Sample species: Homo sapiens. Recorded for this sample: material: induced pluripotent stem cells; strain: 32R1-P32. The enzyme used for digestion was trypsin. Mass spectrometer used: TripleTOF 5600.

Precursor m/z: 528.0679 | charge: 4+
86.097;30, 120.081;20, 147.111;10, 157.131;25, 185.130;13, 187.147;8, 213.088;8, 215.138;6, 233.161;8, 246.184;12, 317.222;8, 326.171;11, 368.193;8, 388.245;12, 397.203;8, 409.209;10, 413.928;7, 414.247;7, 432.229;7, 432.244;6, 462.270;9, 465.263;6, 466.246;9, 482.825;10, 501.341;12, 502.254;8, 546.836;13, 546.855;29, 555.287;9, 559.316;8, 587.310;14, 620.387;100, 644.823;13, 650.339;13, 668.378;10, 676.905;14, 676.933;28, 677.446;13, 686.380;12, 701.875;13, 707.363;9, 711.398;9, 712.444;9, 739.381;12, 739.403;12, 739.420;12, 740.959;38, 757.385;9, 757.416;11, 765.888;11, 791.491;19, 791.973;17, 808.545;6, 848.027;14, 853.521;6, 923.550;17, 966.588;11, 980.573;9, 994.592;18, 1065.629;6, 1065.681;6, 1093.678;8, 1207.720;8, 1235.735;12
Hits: {"ALETLTGALFQRPPLIAAVK": "confident, 99%"}
Chemical formula: C98H165N25O26
Theoretical neutral mass: 2108.2358 Da
Error: +3.2 ppm
Intensity explained: 51%
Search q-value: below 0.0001
From protein: H/ACA ribonucleoprotein complex subunit DKC1 (DKC1, O60832)
Position in protein: 172-191
Taxon: Homo sapiens
Measured neutral mass: 2108.242 Da
Peak assignments:
  86.097 Imm-L/I
  120.081 Imm-F
  147.111 y1
  185.130 b2
  246.184 y2
  317.222 y3
  413.928 y11^3
  482.825 y9^2
  501.341 y5
  546.855 y10^2
  620.387 y11^2
  668.378 b7-18
  676.933 y12^2
  686.380 b7
  712.444 y13^2
  739.403 b8-18
  739.420 b14-18^2
  740.959 y14^2
  757.416 b8
  791.491 y15^2
  808.545 y8
  848.027 y16^2
  923.550 b18-18^2